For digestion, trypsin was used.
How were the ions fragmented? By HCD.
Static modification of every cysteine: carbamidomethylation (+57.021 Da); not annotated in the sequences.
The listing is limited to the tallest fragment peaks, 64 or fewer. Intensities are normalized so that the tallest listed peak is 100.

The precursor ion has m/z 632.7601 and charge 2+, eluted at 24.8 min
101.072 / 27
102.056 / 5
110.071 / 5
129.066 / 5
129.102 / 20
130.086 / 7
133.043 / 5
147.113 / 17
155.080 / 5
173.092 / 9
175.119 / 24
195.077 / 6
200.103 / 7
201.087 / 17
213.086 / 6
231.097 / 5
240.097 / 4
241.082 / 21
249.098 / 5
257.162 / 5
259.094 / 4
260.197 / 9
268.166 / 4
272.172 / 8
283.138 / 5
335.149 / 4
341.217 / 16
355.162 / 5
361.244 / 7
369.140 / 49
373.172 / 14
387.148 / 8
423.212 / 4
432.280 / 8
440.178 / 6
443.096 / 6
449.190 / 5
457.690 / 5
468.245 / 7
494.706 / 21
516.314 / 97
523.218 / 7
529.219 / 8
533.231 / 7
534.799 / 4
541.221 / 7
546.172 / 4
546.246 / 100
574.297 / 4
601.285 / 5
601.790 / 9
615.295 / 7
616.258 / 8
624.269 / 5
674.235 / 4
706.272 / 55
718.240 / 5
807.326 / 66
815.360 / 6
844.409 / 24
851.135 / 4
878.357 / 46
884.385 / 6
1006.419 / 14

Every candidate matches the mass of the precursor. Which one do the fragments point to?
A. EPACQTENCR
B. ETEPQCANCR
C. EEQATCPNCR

Pick C, EEQATCPNCR.

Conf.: confident
Annotation: 101.072 Q immonium, 102.056 a(1), 133.043 C(cam) immonium, 155.080 int(AT-H2O), 173.092 int(AT), 175.119 y(1), 200.103 int(QA), 231.097 a(2), 241.082 b(2)-H2O, 259.094 b(2), 335.149 y(2), 369.140 b(3)-H2O, 387.148 b(3), 440.178 b(4)-H2O, 449.190 y(3), 494.706 y(8)-H2O(2+), 529.219 y(4)-NH3, 541.221 b(5)-H2O, 546.246 y(4), 706.272 y(5), 807.326 y(6), 878.357 y(7), 1006.419 y(8)